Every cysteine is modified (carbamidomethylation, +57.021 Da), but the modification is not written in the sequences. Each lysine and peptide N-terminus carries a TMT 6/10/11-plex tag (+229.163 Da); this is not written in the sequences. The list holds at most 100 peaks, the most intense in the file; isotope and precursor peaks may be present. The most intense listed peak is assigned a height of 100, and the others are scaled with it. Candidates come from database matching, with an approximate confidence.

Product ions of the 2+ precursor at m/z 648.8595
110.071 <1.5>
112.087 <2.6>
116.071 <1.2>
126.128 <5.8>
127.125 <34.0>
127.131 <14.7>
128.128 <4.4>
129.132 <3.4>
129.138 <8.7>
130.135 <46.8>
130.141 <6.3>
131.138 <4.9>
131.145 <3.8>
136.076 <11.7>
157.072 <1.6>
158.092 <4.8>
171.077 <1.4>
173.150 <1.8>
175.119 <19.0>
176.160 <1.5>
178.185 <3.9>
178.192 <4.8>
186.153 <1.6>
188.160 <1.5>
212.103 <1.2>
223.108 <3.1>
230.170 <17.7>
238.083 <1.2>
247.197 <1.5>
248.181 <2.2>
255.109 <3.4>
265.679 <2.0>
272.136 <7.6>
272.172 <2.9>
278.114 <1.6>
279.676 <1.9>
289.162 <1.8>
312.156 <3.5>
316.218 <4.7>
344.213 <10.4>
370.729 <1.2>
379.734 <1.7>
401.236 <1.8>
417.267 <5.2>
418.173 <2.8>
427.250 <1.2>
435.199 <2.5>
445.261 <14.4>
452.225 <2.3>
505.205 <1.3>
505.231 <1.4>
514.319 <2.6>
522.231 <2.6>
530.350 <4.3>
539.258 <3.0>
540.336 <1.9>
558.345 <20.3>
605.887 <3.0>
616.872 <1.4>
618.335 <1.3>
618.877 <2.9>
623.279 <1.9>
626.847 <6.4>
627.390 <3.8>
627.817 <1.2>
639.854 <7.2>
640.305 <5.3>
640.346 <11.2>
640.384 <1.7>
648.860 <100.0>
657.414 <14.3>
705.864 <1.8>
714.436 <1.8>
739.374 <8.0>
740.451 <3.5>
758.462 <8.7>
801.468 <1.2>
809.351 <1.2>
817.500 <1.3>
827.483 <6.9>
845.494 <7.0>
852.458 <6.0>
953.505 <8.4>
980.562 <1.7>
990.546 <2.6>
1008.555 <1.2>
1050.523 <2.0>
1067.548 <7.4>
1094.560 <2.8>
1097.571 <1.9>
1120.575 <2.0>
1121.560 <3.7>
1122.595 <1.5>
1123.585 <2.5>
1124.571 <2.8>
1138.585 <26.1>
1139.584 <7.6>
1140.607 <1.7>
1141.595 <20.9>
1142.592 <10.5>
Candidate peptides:
#1 NTIVTSYNR 99%
Intensity explained: 73%
Backbone bonds with an ion: 8 of 8
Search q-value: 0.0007
Source protein: Aconitate hydratase, mitochondrial (ACO2, Q99798)
Measured neutral mass: 1295.704 Da
Residues whose order the peaks leave open: none
Peak assignments: {"648.860": "parent++", "130.135": "reporter", "127.125": "reporter", "558.345": "b3", "175.119": "y1", "230.170": "whole tag", "127.131": "reporter", "445.261": "b2", "657.414": "b4", "136.076": "Y immonium", "640.346": "parent-NH3++", "344.213": "b1", "129.138": "reporter", "758.462": "b5", "953.505": "y8", "739.374": "y6", "272.136": "y2-NH3", "639.854": "parent-H2O++", "845.494": "b6", "827.483": "b6-H2O", "130.141": "reporter", "852.458": "y7", "126.128": "reporter", "640.305": "y5", "417.267": "a2", "131.138": "reporter", "158.092": "y1-NH3", "316.218": "a1", "128.128": "reporter", "530.350": "a3", "131.145": "reporter", "740.451": "b5-H2O", "129.132": "reporter", "539.258": "y4", "112.087": "R-NH3 immonium", "990.546": "b7-H2O", "522.231": "y4-NH3", "435.199": "y3-NH3", "452.225": "y3", "623.279": "y5-NH3", "540.336": "b3-H2O", "289.162": "y2", "640.384": "b4-NH3", "980.562": "a7", "278.114": "internal-YN", "1122.595": "b8", "817.500": "a6", "1008.555": "b7", "427.250": "b2-H2O"}

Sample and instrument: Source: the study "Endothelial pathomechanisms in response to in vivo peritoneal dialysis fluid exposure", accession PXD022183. The sample was prepared from Homo sapiens. Enzyme: trypsin. The peptide ions were fragmented by HCD; the mass spectrometer was Q Exactive.